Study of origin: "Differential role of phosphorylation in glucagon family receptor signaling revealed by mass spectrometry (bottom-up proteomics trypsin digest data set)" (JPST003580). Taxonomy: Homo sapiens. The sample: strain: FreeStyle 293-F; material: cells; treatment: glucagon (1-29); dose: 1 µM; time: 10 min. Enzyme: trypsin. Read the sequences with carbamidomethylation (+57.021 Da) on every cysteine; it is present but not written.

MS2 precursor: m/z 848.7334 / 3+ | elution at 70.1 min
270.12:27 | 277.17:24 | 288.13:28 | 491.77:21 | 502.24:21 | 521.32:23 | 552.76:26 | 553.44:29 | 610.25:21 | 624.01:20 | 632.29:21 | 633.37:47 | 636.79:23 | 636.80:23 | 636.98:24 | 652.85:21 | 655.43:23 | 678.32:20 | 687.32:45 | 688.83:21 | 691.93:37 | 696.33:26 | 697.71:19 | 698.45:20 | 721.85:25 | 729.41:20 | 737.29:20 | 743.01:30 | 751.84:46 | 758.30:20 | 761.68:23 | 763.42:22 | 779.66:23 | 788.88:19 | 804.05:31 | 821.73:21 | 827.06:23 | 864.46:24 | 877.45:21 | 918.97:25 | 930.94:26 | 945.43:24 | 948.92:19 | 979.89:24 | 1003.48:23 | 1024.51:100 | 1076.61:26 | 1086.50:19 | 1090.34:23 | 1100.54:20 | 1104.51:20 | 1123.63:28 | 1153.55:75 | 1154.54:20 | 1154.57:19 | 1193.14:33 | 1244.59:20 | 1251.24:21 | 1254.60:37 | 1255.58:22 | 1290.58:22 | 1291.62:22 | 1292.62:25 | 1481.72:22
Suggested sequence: no peptide assigned
Neutral mass: 2543.178 Da